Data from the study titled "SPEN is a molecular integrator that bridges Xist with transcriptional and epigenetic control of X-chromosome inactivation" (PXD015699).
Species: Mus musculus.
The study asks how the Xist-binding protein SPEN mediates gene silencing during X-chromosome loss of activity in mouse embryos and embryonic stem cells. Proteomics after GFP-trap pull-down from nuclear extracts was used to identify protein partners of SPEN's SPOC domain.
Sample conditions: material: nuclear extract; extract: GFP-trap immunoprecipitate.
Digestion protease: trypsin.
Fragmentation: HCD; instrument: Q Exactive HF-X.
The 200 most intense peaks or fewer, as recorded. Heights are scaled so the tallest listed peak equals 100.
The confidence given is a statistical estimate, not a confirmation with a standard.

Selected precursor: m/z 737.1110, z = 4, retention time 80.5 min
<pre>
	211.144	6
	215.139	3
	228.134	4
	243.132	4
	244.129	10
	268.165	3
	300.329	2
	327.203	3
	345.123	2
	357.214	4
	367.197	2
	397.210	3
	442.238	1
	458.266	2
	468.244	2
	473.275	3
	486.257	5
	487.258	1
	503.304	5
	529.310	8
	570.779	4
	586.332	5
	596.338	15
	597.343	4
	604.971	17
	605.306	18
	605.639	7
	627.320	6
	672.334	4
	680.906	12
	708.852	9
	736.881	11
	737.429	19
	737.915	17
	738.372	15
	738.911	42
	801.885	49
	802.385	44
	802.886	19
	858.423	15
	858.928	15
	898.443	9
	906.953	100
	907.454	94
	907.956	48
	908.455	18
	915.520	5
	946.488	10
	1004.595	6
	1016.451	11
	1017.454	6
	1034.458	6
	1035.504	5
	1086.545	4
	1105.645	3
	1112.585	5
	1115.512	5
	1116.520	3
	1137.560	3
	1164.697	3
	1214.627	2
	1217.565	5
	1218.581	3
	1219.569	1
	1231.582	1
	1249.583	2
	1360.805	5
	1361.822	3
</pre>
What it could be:
1. SGVLEWCTGTVPIGEYLVNSEDGAHRR: 99%
PTMs: none
Formula: C127H197N37O42S
Mass error: +0.4 ppm
Matched intensity: 73%
Cleavages seen: 12 of 26
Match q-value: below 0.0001
From protein: Serine-protein kinase ATM (Atm, Q62388)
Protein positions: 2774-2800
Organism: Mus musculus
Annotated peaks: 211.14: int PI; 215.14: int LE-CO; 243.13: int LE; 244.13: b3; 268.17: int PIG; 327.20: int LVN; 357.21: b4; 397.21: int PIGE; 468.24: b5-H2O; 486.26: b5; 487.26: b5 isotope; 570.78: y10^2; 596.34: y5; 597.34: y5 isotope; 604.97: y16^3; 605.31: y16^3 isotope; 605.64: y16^3 2nd isotope; 627.32: y11^2; 672.33: b6; 708.85: y12^2; 801.89: y14^2; 802.39: y14^2 isotope; 802.89: y14^2 2nd isotope; 858.42: y15^2; 858.93: y15^2 isotope; 898.44: y16-NH3^2; 906.95: y16^2; 907.45: y16^2 isotope; 907.96: y16^2 2nd isotope; 908.46: y16^2 3rd isotope; 1016.45: b10-H2O; 1017.45: b10-H2O isotope; 1034.46: b10; 1115.51: b11-H2O; 1116.52: b11-H2O isotope; 1137.56: y21^2